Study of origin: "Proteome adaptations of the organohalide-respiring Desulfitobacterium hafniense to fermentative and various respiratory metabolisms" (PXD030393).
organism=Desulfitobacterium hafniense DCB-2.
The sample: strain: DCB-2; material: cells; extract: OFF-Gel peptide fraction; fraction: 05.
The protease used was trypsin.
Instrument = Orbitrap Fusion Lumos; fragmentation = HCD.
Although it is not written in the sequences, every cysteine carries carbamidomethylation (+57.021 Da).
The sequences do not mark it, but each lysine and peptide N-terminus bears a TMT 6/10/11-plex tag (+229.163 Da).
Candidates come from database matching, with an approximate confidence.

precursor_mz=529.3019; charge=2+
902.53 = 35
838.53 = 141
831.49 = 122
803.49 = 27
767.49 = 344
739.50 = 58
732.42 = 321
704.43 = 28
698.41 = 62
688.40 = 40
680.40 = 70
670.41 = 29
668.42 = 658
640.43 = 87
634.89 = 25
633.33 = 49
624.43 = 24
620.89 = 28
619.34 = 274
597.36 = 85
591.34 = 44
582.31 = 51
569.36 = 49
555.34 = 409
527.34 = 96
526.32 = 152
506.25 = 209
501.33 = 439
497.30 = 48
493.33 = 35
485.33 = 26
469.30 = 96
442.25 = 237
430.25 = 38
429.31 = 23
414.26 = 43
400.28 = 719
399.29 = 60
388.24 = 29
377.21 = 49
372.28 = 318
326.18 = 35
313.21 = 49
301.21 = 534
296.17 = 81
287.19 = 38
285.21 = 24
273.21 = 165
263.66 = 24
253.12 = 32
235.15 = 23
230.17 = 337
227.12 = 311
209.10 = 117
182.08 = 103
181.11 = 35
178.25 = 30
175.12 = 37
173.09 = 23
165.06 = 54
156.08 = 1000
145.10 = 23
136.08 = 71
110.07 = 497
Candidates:
1. M(ox)EILVAH | 99%
Modified residues: oxidation on M1 | Molecular formula: C44[13C]4H81N10[15N]O13S | Calculated mass: 1056.5841 Da | Precursor mass error: +4.9 ppm | Share of listed intensity explained: 56% | Protein match: Cobalt-precorrin-5B C(1)-methyltransferase (cbiD, Q24Q31) | Position in protein: 286-292 | Species: Desulfitobacterium hafniense | Specificity: one end was not made by the enzyme | Order not shown by the fragments: none
Peak identities:
ion	m/z
y1	156.08
y2	227.12
y3	326.18
b1	377.21
b2	506.25
b3	619.34
b4	732.42
b5	831.49
b6	902.53
y2-H2O	209.10
b2-CH4SO	442.25
b3-CH4SO	555.34
b4-CH4SO	668.42
b5-CH4SO	767.49
b6-CH4SO	838.53
a3	591.34
a4	704.43
a5	803.49
precursor-CH4SO²⁺	497.30
imm. H	110.07
whole tag	230.17